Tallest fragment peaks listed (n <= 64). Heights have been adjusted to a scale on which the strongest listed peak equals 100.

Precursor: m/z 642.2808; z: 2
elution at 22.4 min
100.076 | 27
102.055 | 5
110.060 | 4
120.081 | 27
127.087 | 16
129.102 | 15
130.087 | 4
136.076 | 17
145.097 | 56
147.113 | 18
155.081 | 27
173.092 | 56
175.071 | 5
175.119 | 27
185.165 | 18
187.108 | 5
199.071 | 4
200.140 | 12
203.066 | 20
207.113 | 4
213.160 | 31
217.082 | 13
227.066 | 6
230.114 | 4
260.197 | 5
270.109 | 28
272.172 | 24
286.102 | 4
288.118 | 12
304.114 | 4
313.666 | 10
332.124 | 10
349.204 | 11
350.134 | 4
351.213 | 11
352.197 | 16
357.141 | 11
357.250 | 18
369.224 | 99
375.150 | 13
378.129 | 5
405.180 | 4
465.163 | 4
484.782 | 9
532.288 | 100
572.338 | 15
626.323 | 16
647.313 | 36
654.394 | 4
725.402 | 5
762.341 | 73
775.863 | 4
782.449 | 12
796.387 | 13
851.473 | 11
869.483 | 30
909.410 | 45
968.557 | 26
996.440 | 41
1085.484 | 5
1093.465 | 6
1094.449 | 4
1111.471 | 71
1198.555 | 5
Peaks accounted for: imm(F) 120.081, imm(Y) 136.076, a2 145.097, b2-18 155.081, b2 173.092, int DS-28 175.071, y1 175.119, int TD-18 199.071, int DS 203.066, int TD 217.082, b3-18 270.109, y2 272.172, int TDS-18 286.102, b3 288.118, int TDS 304.114, int DSF-18 332.124, int DSF 350.134, y3-18 351.213, y3-17 352.197, b4-18 357.141, y3 369.224, b4 375.150, int FDD 378.129, int DSFD 465.163, y4 532.288, y5 647.313, y6 762.341, y7 909.410, y8 996.440, y9-18 1093.465, y9-17 1094.449, y9 1111.471
Interpretation: ATDSFDDYPPR
Conf.: very high
Protein: Eukaryotic translation initiation factor 4B (EIF4B, P23588)
Organism: Homo sapiens
Observed mass: 1282.547 Da

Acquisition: The material is from Homo sapiens. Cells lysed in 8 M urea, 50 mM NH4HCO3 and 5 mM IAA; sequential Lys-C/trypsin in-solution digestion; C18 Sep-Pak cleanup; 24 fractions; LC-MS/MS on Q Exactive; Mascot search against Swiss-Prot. Experimental condition: run type: fraction series; strain: MHCC97H; material: cells; health: hepatocellular carcinoma; method: Q Exactive, data-dependent LC-MS/MS; fraction: fraction 17. Fragmentation technique: HCD.